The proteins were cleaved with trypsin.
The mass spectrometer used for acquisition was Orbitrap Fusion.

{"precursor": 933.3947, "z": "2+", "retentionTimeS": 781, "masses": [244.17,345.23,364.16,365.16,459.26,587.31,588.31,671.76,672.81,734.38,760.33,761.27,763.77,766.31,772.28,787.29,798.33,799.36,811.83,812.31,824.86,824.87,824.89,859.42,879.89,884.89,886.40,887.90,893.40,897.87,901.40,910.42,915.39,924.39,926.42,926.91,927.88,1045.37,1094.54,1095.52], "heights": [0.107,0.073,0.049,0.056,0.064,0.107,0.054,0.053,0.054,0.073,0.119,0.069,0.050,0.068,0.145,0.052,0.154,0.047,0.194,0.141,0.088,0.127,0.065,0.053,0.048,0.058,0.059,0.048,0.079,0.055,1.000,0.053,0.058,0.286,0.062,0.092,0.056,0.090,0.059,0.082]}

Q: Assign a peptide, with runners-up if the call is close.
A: {"AM[Oxidation]QC[Carbamidomethyl]QHSGESFGANTPK": "99%"}

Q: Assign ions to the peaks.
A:
mz,ion
244.17,y2 +PK
459.26,y4 +NT
587.31,y6 +GA
734.38,y7 +F
760.33,y14^2
897.87,y16^2 +M[Oxidation]Q
772.28,b6
1045.37,b9 +SGE
901.40,parent-CH4SO^2
924.39,parent-H2O^2